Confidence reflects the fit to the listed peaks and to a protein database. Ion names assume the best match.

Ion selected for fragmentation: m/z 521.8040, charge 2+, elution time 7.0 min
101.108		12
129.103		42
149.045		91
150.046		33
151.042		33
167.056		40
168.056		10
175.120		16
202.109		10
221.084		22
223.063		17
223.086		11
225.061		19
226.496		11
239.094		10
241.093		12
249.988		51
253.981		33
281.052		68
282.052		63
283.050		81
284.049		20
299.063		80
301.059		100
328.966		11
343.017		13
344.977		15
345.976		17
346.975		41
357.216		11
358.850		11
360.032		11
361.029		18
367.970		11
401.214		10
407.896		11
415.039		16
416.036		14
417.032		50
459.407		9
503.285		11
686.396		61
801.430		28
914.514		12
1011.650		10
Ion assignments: 101.11 [a1]; 175.12 [y1]; 357.22 [b3]; 401.21 [y7²⁺]; 686.40 [y6]; 801.43 [y7]; 914.51 [y8]
Leading candidate: KLDPTGQKR
Reliability: 90%
Other possibilities: none close
Formula: C44H79N15O14
Share of listed intensity explained: 12%
Source protein: ATP-dependent RNA helicase DRS1 (DRS1, P32892)
Residues: 473-481
Organism: Saccharomyces cerevisiae
Order taken from the database: P4-K8

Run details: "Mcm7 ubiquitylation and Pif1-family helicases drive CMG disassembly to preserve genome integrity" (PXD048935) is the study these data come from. The sample was obtained from Saccharomyces cerevisiae. Experimental condition: strain: W303 background; material: cell extract immunoprecipitate; time: mid S-phase; extract: IgG immunoprecipitation, gel lane cut into 40 slices. The protease here was trypsin. Acquisition instrument: Orbitrap Exploris 480.